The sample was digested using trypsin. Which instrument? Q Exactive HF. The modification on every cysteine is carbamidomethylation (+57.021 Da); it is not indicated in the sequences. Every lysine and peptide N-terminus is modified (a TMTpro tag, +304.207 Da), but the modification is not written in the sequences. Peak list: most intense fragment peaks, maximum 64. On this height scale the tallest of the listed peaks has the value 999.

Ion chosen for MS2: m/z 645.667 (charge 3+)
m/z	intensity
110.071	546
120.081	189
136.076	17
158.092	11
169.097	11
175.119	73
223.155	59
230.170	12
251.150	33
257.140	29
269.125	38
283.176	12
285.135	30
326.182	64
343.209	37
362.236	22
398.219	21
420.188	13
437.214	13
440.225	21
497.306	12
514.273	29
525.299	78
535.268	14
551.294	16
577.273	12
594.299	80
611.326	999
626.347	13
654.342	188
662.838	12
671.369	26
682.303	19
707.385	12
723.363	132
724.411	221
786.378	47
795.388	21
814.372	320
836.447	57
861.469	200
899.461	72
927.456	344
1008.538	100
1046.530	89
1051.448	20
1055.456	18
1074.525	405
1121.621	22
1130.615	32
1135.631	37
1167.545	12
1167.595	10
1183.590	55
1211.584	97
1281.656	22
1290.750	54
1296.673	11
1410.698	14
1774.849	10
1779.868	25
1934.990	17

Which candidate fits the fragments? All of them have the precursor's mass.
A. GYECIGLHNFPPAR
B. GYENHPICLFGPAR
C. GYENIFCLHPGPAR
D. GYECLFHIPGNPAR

Choose D, GYECLFHIPGNPAR. How many b and y ions does each candidate match? 11 for A, 8 for B, 8 for C and 18 for D.

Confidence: almost certain, 99%
Peak assignments:
immonium H	110.071
immonium F	120.081
immonium Y	136.076
y1-NH3	158.092
internal-PA	169.097
y1	175.119
internal-HI-CO	223.155
internal-HI	251.150
internal-FH-CO	257.140
internal-PGN	269.125
internal-FH	285.135
y3-NH3	326.182
y3	343.209
b1	362.236
internal-LFH	398.219
internal-PGNPA	437.214
y4-NH3	440.225
a2	497.306
y5	514.273
b2	525.299
y6-NH3	594.299
y6	611.326
a3	626.347
b3	654.342
b8^2	662.838
y7-NH3	707.385
y7	724.411
a4	786.378
b4	814.372
y8	861.469
a5	899.461
b5	927.456
y9	1008.538
a6	1046.530
b6	1074.525
y10	1121.621
a7	1183.590
b7	1211.584
y11	1281.656
y12	1410.698
prec	1934.990